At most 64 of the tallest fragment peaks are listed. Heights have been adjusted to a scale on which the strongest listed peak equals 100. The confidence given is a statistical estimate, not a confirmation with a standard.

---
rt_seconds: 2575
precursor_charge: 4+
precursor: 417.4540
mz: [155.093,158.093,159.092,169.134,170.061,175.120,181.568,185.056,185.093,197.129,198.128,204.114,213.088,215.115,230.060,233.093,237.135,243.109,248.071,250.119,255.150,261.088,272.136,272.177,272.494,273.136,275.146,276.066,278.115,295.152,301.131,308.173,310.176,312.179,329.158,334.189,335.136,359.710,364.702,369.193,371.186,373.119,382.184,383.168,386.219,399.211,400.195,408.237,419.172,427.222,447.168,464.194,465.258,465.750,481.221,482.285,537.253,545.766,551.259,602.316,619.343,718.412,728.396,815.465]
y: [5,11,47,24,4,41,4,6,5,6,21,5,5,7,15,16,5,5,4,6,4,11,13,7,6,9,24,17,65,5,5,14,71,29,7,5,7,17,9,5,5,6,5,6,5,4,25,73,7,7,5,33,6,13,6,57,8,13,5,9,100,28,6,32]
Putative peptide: YNWIC(cam)DPVHK(ac)HR [0.99]
Modifications: carbamidomethylation on C5 and acetylation on K10
Calculated monoisotopic mass: 1665.7834 Da
Matched intensity: 75%
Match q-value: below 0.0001
Source protein: Large ribosomal subunit protein eL15A (RPL15A, P05748)
Position in protein: 148-159
Order not fixed by the main ion series: Y1-N2
Labelled peaks:
158.09	y1-NH3
159.09	Imm-W
169.13	internal-PV-CO
175.12	y1
185.09	internal-DP-CO
197.13	internal-PV
213.09	internal-DP
237.14	internal-VH
248.07	internal-C(cam)D-CO
250.12	a2
261.09	b2-NH3
272.49	y6 3+
273.14	internal-NW-CO
276.07	internal-C(cam)D
278.12	b2
295.15	y2-NH3
301.13	internal-NW
308.17	internal-HK(ac)
310.18	y4 2+
312.18	y2
334.19	internal-PVH
359.71	y5 2+
373.12	internal-C(cam)DP
408.24	y6 2+
447.17	b3-NH3
464.19	b3
465.26	y3-NH3
465.75	y7 2+
482.29	y3
537.25	y8-NH3 2+
545.77	y8 2+
619.34	y4
718.41	y5
815.47	y6

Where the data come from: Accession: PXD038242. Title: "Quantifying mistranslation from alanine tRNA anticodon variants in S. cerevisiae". The sample originates from Saccharomyces cerevisiae. Recorded for this sample: material: cells; medium: medium lacking leucine and uracil. For digestion, trypsin was used. MS/MS on Orbitrap Eclipse, fragmentation by HCD.